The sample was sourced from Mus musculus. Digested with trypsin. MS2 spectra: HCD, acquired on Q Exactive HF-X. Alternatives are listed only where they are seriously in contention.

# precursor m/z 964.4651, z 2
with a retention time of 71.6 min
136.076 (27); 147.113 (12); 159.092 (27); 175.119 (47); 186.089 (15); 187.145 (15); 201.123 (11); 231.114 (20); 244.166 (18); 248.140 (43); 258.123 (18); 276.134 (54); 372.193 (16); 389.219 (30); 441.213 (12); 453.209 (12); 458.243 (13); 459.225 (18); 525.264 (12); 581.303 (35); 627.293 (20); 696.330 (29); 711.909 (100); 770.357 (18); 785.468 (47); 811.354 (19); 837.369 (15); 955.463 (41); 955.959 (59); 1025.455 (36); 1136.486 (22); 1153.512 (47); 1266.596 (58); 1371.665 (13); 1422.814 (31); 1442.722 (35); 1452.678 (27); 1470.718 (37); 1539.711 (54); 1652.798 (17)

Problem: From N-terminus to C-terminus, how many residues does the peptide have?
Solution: 15 residues in total.

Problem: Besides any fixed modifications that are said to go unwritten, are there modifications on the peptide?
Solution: No, nothing to report.

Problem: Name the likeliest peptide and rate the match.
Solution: QFISWLQDVDDKYDR (confidence 0.99)

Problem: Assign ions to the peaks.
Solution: {"136.08": "Imm-Y", "159.09": "Imm-W", "175.12": "y1", "201.12": "internal IS", "248.14": "a2", "258.12": "b2-H2O", "276.13": "b2", "372.19": "b3-NH3", "389.22": "b3", "453.21": "y3", "458.24": "b4-H2O", "459.23": "b4-NH3", "581.30": "y4", "696.33": "y5", "770.36": "y12++", "811.35": "y6", "955.46": "precursor-H2O++", "955.96": "precursor-H2O++ iso1", "1025.46": "y8", "1136.49": "y9-NH3", "1153.51": "y9", "1266.60": "y10", "1452.68": "y11", "1539.71": "y12", "1652.80": "y13"}

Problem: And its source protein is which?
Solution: Ankyrin repeat domain-containing protein 11 (Ankrd11, E9Q4F7), residues 2566 to 2580.

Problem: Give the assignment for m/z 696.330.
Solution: m/z 696.330 represents y5, namely the last 5 residues (DKYDR), charge 1+.